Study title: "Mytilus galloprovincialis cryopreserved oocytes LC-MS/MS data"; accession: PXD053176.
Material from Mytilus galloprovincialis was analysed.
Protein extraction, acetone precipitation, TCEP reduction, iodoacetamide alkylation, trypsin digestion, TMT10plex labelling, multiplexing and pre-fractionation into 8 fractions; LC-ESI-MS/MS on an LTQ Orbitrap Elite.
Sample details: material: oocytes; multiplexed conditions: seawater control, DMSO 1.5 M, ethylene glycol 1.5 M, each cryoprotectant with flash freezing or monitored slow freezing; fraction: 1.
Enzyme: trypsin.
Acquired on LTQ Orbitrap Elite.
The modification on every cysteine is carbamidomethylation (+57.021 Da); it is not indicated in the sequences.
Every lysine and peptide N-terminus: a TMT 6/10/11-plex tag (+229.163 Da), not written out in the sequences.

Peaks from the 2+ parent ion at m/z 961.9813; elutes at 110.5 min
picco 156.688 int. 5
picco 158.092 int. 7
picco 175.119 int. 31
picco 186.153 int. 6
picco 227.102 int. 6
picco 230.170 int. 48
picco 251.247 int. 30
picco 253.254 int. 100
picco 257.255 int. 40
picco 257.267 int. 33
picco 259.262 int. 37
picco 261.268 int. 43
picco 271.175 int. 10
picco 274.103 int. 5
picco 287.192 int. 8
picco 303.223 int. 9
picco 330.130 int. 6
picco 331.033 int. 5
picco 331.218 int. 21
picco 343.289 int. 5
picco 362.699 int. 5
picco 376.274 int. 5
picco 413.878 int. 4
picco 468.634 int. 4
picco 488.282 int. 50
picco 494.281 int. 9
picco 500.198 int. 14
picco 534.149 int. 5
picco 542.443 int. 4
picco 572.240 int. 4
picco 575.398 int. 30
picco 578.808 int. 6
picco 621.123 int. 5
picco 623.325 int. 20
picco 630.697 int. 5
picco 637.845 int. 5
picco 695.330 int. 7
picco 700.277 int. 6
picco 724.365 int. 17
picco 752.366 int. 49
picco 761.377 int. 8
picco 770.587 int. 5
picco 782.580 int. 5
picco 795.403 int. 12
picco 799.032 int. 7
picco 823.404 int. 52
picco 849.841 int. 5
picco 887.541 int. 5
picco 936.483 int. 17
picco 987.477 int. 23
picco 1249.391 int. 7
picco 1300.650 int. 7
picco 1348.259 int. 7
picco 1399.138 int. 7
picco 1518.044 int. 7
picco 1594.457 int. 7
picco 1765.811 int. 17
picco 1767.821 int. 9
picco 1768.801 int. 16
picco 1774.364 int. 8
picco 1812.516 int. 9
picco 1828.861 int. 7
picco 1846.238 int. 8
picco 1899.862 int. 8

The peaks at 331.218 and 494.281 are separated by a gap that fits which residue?
It works out to 163.063, which fits tyrosine (Y) (residue mass 163.063).

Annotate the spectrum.
mz,ion
175.119,y1 +R
488.282,y4 +AEI
761.377,y7 +TGD
987.477,y9 +PE
331.218,b1 +T
494.281,b2 +Y
623.325,b3 +E
752.366,b4 +E
823.404,b5 +A
936.483,b6 +L
158.092,y1-NH3
271.175,y2-NH3
303.223,a1
795.403,a5
274.103,int. TGD
330.130,int. EEA
500.198,int. PETGD
230.170,cleaved tag

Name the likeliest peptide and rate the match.
#1 TYEEALPETGDAEIR (99%)

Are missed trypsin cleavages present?
No.

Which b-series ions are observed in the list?
b1, b2, b3, b4, b5 and b6.

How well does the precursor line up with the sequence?
The theoretical m/z is 961.9809, which gives an error of +0.4 ppm.